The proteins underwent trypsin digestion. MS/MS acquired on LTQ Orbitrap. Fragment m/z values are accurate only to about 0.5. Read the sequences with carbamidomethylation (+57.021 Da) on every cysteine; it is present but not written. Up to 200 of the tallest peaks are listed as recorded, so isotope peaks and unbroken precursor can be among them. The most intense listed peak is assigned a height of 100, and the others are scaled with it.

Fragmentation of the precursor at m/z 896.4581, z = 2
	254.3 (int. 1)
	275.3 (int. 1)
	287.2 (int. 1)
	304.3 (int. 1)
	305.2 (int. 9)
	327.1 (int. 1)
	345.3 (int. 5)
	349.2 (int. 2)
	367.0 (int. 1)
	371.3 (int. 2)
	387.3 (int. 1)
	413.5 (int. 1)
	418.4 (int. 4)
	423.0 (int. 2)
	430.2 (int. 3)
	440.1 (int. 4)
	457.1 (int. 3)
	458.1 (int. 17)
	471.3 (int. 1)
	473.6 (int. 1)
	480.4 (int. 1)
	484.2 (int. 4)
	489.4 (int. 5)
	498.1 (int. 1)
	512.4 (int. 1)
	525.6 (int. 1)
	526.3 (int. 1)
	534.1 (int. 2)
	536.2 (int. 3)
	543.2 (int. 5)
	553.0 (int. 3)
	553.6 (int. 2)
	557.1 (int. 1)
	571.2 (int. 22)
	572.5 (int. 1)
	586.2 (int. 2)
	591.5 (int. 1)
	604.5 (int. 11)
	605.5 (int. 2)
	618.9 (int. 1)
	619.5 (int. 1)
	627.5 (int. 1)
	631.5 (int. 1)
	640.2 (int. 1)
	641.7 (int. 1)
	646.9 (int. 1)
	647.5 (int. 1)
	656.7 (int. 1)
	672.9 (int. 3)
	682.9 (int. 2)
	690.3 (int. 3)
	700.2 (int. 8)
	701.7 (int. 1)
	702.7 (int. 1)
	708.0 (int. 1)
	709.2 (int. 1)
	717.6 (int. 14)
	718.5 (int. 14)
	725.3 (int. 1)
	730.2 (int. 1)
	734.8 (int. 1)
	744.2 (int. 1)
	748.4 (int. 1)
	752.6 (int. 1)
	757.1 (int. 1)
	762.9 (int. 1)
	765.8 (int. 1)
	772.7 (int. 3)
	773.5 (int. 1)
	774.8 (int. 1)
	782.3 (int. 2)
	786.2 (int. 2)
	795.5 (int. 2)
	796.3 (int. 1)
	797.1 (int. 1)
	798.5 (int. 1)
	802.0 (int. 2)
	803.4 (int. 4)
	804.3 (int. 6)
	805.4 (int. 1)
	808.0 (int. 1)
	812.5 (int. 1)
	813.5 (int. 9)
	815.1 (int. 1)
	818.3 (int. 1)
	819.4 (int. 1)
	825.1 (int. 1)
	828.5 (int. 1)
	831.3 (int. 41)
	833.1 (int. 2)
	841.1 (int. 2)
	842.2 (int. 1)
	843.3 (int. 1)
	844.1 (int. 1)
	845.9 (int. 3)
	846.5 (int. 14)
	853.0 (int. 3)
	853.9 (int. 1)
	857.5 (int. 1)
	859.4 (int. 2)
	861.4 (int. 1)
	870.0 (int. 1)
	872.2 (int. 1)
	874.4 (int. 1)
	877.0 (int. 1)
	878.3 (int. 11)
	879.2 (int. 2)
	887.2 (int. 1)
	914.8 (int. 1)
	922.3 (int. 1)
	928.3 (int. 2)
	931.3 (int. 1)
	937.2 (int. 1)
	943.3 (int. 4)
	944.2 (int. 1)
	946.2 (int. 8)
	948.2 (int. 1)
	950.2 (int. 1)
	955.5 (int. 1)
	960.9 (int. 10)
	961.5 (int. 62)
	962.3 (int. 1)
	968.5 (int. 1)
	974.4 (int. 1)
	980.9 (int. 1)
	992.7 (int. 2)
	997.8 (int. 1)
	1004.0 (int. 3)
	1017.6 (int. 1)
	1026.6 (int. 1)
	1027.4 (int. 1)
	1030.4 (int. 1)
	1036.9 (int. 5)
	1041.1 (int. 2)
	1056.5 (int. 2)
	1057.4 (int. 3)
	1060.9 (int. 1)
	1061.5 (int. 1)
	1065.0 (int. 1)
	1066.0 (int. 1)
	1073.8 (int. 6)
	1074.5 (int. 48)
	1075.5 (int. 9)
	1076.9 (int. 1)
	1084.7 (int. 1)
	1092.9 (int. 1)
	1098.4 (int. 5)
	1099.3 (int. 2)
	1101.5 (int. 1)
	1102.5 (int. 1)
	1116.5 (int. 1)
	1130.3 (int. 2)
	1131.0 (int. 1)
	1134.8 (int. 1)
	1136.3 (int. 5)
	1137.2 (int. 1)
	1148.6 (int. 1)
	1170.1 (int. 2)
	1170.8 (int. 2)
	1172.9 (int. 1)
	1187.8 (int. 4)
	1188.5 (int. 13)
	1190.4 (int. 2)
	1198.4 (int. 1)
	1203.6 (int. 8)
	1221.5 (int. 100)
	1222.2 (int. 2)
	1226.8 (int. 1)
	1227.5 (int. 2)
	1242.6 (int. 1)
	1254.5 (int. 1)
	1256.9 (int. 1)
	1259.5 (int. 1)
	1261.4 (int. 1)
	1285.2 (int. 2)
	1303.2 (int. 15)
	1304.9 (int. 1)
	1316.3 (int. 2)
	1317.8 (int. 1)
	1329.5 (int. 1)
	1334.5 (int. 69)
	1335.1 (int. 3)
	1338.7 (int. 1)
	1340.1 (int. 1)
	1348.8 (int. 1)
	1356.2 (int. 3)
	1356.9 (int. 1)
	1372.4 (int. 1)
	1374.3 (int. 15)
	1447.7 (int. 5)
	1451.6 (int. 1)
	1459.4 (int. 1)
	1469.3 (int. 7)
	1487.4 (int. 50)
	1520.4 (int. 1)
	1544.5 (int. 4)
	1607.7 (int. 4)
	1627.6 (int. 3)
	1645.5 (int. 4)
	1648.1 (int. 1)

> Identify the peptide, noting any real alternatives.
SPCIIFIDEIDAIGTK
Confidence: 0.99

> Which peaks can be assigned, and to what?
1221.5  y11
1334.5  y12
961.5  y9
1487.4  b13
1074.5  y10
831.3  b7
571.2  b5
458.1  b4
1374.3  b12
846.5  y8
717.6  y7
1188.5  b10
604.5  y6
305.2  y3
813.5  b7-H2O
946.2  b8
1203.6  y11-H2O
804.3  y14^2
1447.7  y13
543.2  a5
489.4  y5
803.4  a7
943.3  y9-H2O
1645.5  b15
1607.7  y14
440.1  b4-H2O
1544.5  b14
690.3  a6
853.0  y15^2
430.2  a4
1627.6  b15-H2O
928.3  b8-H2O
605.5  y6 iso1
962.3  y9 iso1
944.2  y9-H2O iso1

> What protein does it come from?
26S proteasome regulatory subunit 6A homolog (TBP1, P46465), residues 269 to 284 (shared; other genes: 1).

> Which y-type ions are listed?
y3, y5, y6, y7, y8, y9, y10, y11, y12, y13, y14 and y15.

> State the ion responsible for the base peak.
The peak at m/z 1221.5 is y11: the last 11 residues (FIDEIDAIGTK), charge 1+.

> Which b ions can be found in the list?
b4, b5, b7, b8, b10, b12, b13, b14 and b15.